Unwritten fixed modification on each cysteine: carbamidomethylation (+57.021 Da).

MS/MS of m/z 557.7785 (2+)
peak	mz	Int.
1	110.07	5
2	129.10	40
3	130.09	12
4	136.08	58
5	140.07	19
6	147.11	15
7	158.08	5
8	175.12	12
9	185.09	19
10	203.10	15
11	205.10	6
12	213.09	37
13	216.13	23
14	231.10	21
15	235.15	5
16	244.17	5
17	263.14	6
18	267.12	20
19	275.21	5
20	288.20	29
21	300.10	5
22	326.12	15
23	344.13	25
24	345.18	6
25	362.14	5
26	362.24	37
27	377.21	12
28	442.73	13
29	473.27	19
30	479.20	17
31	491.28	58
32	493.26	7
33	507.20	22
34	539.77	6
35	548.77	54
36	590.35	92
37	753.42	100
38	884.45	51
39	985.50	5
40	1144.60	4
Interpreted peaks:
ion	m/z
y1	147.11
y2	275.21
y3	362.24
y4	491.28
y5	590.35
y6	753.42
y6++	377.21
y7	884.45
y7++	442.73
y8	985.50
y8++	493.26
b2	231.10
b3	362.14
y1-H2O	129.10
y1-NH3	130.09
y4-H2O	473.27
b2-H2O	213.09
b3-H2O	344.13
b4-H2O	507.20
a2	203.10
precursor-H2O++	548.77
int(SK)	216.13
int(YV-CO)	235.15
int(YV)	263.14
int(ESK)	345.18
Imm-Y	136.08
Candidate: ETMYVESKK
Reliability: very high, 99%
Modified residues: none | Formula: C48H79N11O17S | Mass error: +4.3 ppm | Explained intensity: 82% | Protein match: Actin-related protein 2/3 complex subunit 2 (ARPC2, O15144) | Precursor neutral mass: 1113.542 Da | Order not shown by the fragments: none

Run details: The biological material was derived from Homo sapiens. Fragmented by HCD.